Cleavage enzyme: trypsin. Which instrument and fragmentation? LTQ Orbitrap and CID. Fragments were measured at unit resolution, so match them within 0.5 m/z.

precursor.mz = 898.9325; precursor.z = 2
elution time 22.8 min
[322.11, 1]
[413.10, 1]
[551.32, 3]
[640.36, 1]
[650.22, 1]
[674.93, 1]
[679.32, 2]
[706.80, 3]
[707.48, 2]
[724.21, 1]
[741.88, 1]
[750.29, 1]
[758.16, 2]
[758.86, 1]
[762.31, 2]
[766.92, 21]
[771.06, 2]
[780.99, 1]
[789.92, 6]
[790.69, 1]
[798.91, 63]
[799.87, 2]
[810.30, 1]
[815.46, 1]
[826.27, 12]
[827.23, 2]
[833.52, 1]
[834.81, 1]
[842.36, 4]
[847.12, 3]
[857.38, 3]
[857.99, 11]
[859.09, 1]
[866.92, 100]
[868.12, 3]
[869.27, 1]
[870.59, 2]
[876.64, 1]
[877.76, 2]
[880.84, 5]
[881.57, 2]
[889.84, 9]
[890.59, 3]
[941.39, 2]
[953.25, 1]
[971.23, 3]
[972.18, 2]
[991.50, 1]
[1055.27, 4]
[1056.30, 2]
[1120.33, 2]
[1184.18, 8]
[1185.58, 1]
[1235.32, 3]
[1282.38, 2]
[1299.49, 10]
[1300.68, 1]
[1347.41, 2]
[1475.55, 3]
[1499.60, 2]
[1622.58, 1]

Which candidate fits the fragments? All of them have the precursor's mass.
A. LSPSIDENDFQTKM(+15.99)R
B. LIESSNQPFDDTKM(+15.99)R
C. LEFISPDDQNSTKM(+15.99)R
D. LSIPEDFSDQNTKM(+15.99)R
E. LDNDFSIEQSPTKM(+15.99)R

Answer: A
Compare the matched b and y ions: 19 for A, 8 for B, 7 for C, 9 for D and 6 for E.

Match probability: 99%
Fragment assignments: 551.32 y4, 679.32 y5, 826.27 y6, 1055.27 y8, 1184.18 y9, 1299.49 y10, 706.80 y11++, 798.91 y13++, 842.36 y14++, 971.23 b9, 1475.55 b13, 789.92 y13-H2O++, 889.84 precursor-H2O++, 827.23 y6 isotope, 972.18 b9 isotope, 1056.30 y8 isotope, 1300.68 y10 isotope